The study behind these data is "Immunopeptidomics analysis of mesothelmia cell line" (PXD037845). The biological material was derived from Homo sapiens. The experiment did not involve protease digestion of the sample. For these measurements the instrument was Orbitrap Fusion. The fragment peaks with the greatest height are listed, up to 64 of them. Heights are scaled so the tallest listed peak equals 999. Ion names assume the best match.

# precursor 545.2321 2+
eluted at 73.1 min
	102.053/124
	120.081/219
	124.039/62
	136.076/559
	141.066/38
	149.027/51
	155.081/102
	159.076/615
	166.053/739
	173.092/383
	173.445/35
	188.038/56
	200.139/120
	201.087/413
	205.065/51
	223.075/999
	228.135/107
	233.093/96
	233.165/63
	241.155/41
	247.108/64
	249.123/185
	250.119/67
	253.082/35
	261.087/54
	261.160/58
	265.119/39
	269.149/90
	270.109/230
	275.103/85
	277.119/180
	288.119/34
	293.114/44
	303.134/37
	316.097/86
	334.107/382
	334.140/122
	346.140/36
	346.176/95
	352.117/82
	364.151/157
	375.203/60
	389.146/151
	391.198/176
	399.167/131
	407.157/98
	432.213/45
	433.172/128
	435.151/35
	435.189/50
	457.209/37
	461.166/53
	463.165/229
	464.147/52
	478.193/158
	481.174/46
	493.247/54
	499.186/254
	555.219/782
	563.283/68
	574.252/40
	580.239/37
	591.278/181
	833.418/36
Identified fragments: y1 +M[+15.9949] 166.053; y2 +G 223.075; y3 +E 352.117; y4 +F 499.186; b2 +AE 201.087; b3 +Y 364.151; b4 +N 478.193; b5 +I 591.278; y2-CH4SO 159.076; y2-H2O 205.065; y3-CH4SO 288.119; y3-H2O 334.107; y4-CH4SO 435.189; y4-H2O 481.174; b3-H2O 346.140; b4-NH3 461.166; b5-NH3 574.252; a2 173.092; a5 563.283; internal-NI-CO 200.139; internal-NI 228.135; internal-IF-CO 233.165; internal-FE-CO 249.123; internal-IF 261.160; internal-EY-CO 265.119; internal-EY-H2O 275.103; internal-FE 277.119; internal-EY 293.114; internal-FEG 334.140; internal-NIF 375.203; internal-EYN-H2O 389.146; internal-YNI 391.198; internal-EYN 407.157; imm F 120.081; imm Y 136.076
Top hit: AEYNIFEGM[+15.9949]
Confidence: 99%
Mods: oxidation on M9
Calculated mass: 1088.4485 Da
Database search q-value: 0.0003
Taxon: Homo sapiens
Measured neutral mass: 1088.450 Da